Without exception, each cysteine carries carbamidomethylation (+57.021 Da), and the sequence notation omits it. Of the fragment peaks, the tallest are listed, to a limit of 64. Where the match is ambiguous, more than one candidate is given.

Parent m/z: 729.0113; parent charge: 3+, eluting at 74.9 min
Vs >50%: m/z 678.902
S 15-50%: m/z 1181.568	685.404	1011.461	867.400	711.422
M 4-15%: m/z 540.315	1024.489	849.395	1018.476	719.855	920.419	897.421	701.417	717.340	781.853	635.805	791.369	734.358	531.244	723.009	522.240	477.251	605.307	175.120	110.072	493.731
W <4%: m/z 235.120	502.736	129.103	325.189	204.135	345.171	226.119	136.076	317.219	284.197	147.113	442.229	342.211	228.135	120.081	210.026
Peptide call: HPQVFEEHGLNYEQCLGK
Reliability: 0.99
Could also be: none in contention
PTMs: only the fixed ones
Precursor mass error: +2.9 ppm
Matched intensity: 47%
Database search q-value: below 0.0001
Source protein: Eukaryotic translation initiation factor 3 subunit M (BN1205_006590, B9PQ71)
Location: 314-331
Protein's organism: Toxoplasma gondii
Residues the ladder does not order: Q3-E7
Peak assignments: 1181.568 y10, 1011.461 y8, 867.400 b7, 1024.489 y17²⁺, 849.395 b7-H2O, 897.421 y7, 717.340 b12-H2O²⁺, 781.853 b13-H2O²⁺, 635.805 b11-H2O²⁺, 734.358 y6, 531.244 b9²⁺, 723.009 precursor-H2O³⁺, 522.240 b9-H2O²⁺, 477.251 y4, 605.307 y5, 110.072 imm. H, 493.731 b8-H2O²⁺, 235.120 b2, 502.736 b8²⁺, 129.103 y1-H2O, 325.189 PQV internal, 204.135 y2, 345.171 b3-H2O, 226.119 PQ internal, 136.076 imm. Y, 317.219 y3, 147.113 y1, 228.135 QV internal, 120.081 imm. F

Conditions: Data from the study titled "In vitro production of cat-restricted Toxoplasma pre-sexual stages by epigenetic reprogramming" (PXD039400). Species in the dataset: Homo sapiens and Toxoplasma gondii RH. Digestion: trypsin. Mass spectrometer: Q Exactive HF.